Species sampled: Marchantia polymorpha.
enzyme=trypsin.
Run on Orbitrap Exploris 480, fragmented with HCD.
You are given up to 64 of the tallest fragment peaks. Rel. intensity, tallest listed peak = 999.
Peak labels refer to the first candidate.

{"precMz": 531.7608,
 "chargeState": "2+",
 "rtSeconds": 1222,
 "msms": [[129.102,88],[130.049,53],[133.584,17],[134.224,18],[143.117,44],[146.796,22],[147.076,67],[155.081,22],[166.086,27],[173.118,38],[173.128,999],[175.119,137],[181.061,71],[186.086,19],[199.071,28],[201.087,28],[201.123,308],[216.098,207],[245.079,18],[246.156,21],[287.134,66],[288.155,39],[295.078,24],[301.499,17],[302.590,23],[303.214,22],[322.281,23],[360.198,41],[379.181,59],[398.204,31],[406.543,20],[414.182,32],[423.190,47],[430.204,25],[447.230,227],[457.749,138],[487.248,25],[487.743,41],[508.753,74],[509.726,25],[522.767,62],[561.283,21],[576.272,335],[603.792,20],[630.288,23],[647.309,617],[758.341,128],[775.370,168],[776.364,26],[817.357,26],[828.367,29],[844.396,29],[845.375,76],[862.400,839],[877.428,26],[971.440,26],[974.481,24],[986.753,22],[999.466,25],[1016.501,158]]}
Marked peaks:
m/z 175.119: y1 +R
m/z 360.198: y3 +GQ
m/z 447.230: y4 +S
m/z 576.272: y5 +E
m/z 647.309: y6 +A
m/z 775.370: y7 +Q
m/z 862.400: y8 +S
m/z 201.123: b2 +SL
m/z 288.155: b3 +S
m/z 487.248: b5 +QA
m/z 430.204: y4-NH3
m/z 630.288: y6-NH3
m/z 758.341: y7-NH3
m/z 379.181: y7-H2O²⁺
m/z 844.396: y8-H2O
m/z 845.375: y8-NH3
m/z 423.190: y8-NH3²⁺
m/z 398.204: b4-H2O
m/z 173.128: a2
m/z 186.086: GQ internal
m/z 201.087: AE internal
m/z 216.098: SQ internal
m/z 287.134: SQA internal
Peptide call: SLSQAESGQR
Confidence in the match: very strong
Alternative assignments: -
Mass error: -2.9 ppm
Matched intensity: 76%
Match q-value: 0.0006
Residues the ladder does not order: S1-L2, G8-Q9